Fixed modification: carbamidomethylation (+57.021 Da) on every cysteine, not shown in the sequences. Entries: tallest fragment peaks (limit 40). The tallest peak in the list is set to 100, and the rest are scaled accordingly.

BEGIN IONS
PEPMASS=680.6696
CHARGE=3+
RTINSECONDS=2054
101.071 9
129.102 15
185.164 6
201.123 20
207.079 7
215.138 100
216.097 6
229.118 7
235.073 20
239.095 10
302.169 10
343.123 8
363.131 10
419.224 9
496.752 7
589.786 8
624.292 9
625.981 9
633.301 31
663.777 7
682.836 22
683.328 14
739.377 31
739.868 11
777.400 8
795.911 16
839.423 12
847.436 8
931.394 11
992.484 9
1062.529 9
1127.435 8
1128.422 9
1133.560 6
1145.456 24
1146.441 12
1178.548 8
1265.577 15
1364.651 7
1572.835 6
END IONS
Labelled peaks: 101.071 (immonium Q); 129.102 (y1-H2O); 201.123 (int SI); 207.079 (a2); 216.097 (int SQ); 235.073 (b2); 363.131 (b3); 496.752 (y10^2+); 589.786 (y12^2+); 624.292 (y13-H2O^2+); 633.301 (y13^2+); 682.836 (y14^2+); 739.377 (y15^2+); 777.400 (y7); 795.911 (y16^2+); 839.423 (y17^2+); 992.484 (y10); 1178.548 (y12); 1265.577 (y13); 1364.651 (y14); 1572.835 (y16-H2O)
Candidate sequences:
* M(+15.99)SQSIIVSGESGAGKTENTK, fairly high, 90%
Modified residues: oxidation on M1
Molecular formula: C82H142N24O34S
Mass error: +1.4 ppm
Matched intensity: 50%
Cleavages seen: 9 of 19
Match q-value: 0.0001
Source protein: Unconventional myosin-VI (MYO6, Q9UM54)
Species: Homo sapiens
Measured neutral mass: 2038.987 Da
Residues the ladder does not order: M1-S2, G9-E10, S11-A13, G14-K20

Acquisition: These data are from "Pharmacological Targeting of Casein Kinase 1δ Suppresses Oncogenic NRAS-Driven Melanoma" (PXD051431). Sample species: Homo sapiens. Digested with trypsin. How were the spectra acquired? On Q Exactive, using HCD.